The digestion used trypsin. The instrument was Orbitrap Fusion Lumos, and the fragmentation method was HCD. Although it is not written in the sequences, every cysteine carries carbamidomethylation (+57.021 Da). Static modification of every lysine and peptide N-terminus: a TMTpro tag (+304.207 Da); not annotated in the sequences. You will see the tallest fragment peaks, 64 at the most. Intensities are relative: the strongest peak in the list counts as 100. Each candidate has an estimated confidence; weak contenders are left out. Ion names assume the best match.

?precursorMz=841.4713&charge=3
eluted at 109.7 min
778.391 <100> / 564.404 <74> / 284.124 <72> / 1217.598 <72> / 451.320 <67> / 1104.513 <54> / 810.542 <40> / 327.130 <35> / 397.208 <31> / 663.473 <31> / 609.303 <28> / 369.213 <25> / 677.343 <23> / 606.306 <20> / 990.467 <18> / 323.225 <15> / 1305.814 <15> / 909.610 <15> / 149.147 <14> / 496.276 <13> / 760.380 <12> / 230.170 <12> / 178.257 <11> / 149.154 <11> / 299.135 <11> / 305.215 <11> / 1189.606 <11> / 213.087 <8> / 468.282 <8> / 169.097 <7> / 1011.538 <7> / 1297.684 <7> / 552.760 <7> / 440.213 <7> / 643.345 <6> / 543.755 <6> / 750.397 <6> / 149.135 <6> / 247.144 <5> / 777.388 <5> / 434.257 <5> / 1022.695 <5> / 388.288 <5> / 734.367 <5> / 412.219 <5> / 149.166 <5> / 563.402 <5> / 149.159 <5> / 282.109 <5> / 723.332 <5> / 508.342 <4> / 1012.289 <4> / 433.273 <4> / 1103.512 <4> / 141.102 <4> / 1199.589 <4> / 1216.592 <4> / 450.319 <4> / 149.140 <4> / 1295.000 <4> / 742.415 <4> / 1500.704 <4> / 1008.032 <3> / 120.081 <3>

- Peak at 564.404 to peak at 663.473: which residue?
  The distance between the peaks is 99.069, which fits the residue mass of valine (V), 99.068.

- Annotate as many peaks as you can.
  y1 +K at 451.320, y2 +L at 564.404, y3 +V at 663.473, y4 +F at 810.542, y5 +V at 909.610, y6 +I at 1022.695, y9 +PAD at 1305.814, b1 +E at 434.257, b3 +GD at 606.306, b4 +A at 677.343, b5 +T at 778.391, b7 +PD at 990.467, b8 +N at 1104.513, b9 +I at 1217.598, b12 +PAD at 1500.704, b5-H2O at 760.380, b9-H2O at 1199.589, a5 at 750.397, a9 at 1189.606, internal-PA-CO at 141.102, internal-PA at 169.097, internal-PD at 213.087, internal-VF at 247.144, internal-PAD at 284.124, internal-PDN at 327.130, internal-IPAD at 397.208, internal-PDNI at 440.213, internal-PADIV at 496.276, internal-PADIVF at 643.345, F immonium at 120.081, tag ion at 305.215

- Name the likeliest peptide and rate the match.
  EGDATPDNIPADIVFVLK (confidence 0.99)

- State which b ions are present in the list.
  b1, b3, b4, b5, b7, b8, b9 and b12.

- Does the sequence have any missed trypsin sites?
  There are none.

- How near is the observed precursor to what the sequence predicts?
  Referenced to the computed m/z of 841.4714, the error is -0.2 ppm.